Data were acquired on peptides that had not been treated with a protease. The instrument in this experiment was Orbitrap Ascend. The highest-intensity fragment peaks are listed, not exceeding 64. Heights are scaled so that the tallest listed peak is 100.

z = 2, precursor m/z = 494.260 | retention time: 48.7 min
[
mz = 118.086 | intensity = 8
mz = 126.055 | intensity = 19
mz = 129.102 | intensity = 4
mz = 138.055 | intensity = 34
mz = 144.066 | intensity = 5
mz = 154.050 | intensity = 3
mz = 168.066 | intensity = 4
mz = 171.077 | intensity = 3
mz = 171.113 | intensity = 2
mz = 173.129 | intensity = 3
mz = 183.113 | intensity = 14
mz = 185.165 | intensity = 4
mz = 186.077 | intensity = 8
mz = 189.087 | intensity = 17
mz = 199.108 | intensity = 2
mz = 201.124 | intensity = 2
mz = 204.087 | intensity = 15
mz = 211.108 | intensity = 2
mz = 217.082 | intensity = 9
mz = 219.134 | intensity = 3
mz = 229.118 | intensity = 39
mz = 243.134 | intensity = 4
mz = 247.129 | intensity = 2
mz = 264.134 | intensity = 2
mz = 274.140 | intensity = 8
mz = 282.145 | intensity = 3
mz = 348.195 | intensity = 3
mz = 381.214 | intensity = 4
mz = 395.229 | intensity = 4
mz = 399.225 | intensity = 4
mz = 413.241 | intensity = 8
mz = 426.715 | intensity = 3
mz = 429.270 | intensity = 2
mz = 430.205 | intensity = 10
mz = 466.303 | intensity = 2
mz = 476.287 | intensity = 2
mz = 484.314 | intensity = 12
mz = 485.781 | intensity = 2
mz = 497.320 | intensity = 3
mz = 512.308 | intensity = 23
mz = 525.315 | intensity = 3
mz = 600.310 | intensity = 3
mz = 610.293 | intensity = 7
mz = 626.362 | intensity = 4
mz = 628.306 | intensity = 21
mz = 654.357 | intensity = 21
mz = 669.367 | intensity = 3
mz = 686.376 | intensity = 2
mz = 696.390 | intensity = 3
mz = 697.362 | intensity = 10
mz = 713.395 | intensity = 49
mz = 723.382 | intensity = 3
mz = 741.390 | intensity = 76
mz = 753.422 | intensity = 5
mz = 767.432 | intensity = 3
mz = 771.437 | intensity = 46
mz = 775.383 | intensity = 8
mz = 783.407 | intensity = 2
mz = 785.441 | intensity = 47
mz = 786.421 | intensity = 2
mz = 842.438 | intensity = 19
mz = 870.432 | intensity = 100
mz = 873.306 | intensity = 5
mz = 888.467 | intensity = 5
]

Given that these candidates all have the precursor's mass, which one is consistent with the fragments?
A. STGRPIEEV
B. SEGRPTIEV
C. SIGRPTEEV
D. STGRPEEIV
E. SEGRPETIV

B (SEGRPTIEV).

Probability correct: 99%
Assignments: b8 870.432, b7 741.390, a7 713.395, y7 771.437, y2-H2O 229.118, b6 628.306, a8 842.438, a2 189.087, b4 430.205, b2 217.082, y1 118.086, b6-H2O 610.293, y7-H2O 753.422, int. IE 243.134, b7-H2O 723.382, b8-H2O++ 426.715, a6 600.310, y2 247.129, int. PT-CO 171.113, b5++ 264.134, int. PT 199.108